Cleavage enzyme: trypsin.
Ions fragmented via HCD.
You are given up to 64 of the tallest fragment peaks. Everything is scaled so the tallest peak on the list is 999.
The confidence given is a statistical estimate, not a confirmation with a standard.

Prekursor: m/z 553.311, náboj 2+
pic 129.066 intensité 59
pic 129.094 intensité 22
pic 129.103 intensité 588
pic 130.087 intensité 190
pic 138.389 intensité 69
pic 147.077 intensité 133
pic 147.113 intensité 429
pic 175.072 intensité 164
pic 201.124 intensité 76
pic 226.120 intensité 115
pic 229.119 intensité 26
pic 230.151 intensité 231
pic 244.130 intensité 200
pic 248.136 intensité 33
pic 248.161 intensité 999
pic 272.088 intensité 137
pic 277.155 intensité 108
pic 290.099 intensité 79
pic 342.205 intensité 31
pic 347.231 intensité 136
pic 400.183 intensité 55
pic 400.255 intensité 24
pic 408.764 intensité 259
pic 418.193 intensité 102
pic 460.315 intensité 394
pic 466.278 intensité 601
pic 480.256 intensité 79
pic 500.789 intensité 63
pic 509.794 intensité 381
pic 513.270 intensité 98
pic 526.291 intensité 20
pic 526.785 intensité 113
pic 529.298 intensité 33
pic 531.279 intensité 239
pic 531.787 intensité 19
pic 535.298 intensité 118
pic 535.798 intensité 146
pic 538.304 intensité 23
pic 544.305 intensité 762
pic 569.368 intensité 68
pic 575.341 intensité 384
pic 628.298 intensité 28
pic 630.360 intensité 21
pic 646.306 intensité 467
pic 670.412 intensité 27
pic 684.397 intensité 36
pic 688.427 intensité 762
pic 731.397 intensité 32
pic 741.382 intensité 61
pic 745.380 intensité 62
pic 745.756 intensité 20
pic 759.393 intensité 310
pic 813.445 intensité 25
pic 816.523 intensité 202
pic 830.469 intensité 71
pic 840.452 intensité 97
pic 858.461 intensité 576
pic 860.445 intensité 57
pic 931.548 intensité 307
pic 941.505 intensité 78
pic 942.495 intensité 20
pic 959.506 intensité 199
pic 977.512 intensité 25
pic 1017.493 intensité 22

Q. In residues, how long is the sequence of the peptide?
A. It has 10 residues.

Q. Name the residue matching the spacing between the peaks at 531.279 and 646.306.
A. A residue mass of 115.027, that of asparagine (N) with deamidation, matches the observed gap of 115.027.

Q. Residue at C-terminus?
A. The residue is lysine (K).

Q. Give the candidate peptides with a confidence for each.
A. SSDKLN(deam)LVTK (very high)

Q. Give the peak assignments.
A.
- y1, 147.113
- y2, 248.161
- y3, 347.231
- y4, 460.315
- y5, 575.341
- y6, 688.427
- y7, 816.523
- y7^2, 408.764
- y8, 931.548
- y8^2, 466.278
- y9^2, 509.794
- b2, 175.072
- b3, 290.099
- b4, 418.193
- b5, 531.279
- b6, 646.306
- b7, 759.393
- b8, 858.461
- b9, 959.506
- b9^2, 480.256
- y1-H2O, 129.103
- y1-NH3, 130.087
- y2-H2O, 230.151
- y6-H2O, 670.412
- y7-NH3^2, 400.255
- y9-H2O^2, 500.789
- b3-H2O, 272.088
- b4-H2O, 400.183
- b5-H2O, 513.270
- b6-H2O, 628.298
- b7-H2O, 741.382
- b8-H2O, 840.452
- b9-H2O, 941.505
- a2, 147.077
- a7, 731.397
- a8, 830.469
- parent-H2O^2, 544.305
- internal VT, 201.124
- internal LN(deam), 229.119
- internal DK, 244.130
- internal LN(deam)L, 342.205

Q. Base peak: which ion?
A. That's y2 at m/z 248.161, in other words the last 2 residues (TK), charge 1+.

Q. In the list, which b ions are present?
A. b2, b3, b4, b5, b6, b7, b8 and b9.

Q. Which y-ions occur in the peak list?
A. y1, y2, y3, y4, y5, y6, y7, y8 and y9.